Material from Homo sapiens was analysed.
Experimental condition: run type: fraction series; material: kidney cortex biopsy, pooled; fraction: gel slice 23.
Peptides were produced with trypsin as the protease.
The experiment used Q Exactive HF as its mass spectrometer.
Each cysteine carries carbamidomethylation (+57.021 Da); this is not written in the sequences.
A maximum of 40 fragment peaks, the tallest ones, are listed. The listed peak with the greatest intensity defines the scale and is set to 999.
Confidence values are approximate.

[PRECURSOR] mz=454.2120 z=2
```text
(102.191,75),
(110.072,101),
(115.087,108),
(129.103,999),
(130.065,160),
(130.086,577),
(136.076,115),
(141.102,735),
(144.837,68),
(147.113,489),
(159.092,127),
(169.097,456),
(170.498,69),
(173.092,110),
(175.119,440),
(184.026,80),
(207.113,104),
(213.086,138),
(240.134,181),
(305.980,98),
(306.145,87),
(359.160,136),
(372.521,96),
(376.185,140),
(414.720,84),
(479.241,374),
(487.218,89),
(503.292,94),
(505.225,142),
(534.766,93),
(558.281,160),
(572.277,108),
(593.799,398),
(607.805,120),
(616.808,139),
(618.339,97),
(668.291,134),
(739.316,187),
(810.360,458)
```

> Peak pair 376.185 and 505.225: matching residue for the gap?
Gap of 129.040 observed, consistent with residue mass 129.043 for glutamate (E).

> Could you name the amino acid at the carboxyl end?
The residue is lysine (K).

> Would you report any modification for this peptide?
Nope.

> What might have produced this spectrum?
PAAYENDK (0.99)

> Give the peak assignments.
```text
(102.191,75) [?],
(110.072,101) [?],
(115.087,108) [?],
(129.103,999) [y1-H2O],
(130.065,160) [?],
(130.086,577) [y1-NH3],
(136.076,115) [imm(Y)],
(141.102,735) [a2],
(144.837,68) [?],
(147.113,489) [y1],
(159.092,127) [?],
(169.097,456) [b2],
(170.498,69) [?],
(173.092,110) [?],
(175.119,440) [?],
(184.026,80) [?],
(207.113,104) [?],
(213.086,138) [?],
(240.134,181) [b3],
(305.980,98) [?],
(306.145,87) [AAY internal],
(359.160,136) [y3-NH3],
(372.521,96) [?],
(376.185,140) [y3],
(414.720,84) [?],
(479.241,374) [?],
(487.218,89) [y4-H2O],
(503.292,94) [?],
(505.225,142) [y4],
(534.766,93) [?],
(558.281,160) [?],
(572.277,108) [?],
(593.799,398) [?],
(607.805,120) [?],
(616.808,139) [?],
(618.339,97) [?],
(668.291,134) [y5],
(739.316,187) [y6],
(810.360,458) [y7]
```

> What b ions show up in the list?
b2 and b3.

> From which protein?
Cytochrome b-c1 complex subunit 8 (UQCRQ, O14949), residues 75 to 82.